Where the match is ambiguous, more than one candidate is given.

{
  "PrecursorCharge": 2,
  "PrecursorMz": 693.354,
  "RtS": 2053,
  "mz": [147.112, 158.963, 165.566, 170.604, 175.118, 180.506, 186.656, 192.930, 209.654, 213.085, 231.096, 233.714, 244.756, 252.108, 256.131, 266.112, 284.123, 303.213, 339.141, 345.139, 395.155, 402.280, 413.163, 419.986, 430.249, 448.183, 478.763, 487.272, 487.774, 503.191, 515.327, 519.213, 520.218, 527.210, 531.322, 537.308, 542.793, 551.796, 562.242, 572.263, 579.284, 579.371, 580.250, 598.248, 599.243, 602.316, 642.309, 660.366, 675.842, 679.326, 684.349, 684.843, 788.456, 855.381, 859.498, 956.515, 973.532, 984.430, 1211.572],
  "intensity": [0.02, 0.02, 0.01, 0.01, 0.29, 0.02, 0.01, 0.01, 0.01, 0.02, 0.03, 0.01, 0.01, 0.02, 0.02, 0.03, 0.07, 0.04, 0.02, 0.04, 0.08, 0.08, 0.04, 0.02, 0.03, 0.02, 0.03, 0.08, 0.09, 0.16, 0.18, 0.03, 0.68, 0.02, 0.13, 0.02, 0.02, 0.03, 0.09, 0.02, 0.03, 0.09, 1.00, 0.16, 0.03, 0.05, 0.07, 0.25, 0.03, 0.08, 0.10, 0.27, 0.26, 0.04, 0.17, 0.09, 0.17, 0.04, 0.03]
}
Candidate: (-17.03)-QATENAKEEVKR (firm, 99%)
Mods: cyclisation to pyroglutamate on the N-terminus; Precursor neutral mass: 1384.693 Da
Identified fragments: 175.12: y1, 303.21: y2, 402.28: y3, 531.32: y4, 660.37: y5, 788.46: y6, 859.50: y7, 430.25: y7²⁺, 973.53: y8, 487.27: y8²⁺, 551.80: y9²⁺, 602.32: y10²⁺, 284.12: b3, 413.16: b4, 527.21: b5, 598.25: b6, 855.38: b8, 984.43: b9, 1211.57: b11, 956.52: y8-NH3, 478.76: y8-NH3²⁺, 542.79: y9-H2O²⁺, 266.11: b3-H2O, 395.16: b4-H2O, 256.13: a3, 684.35: precursor-H2O²⁺, 684.84: precursor-NH3²⁺, 213.09: internal TE-H2O, 231.10: internal TE, 345.14: internal TEN, 487.77: y8²⁺ 13C

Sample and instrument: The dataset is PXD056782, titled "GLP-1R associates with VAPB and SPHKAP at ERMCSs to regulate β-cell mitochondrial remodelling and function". The sample originates from Rattus norvegicus. Cleavage enzyme: trypsin. Data were collected with HCD fragmentation on Q Exactive.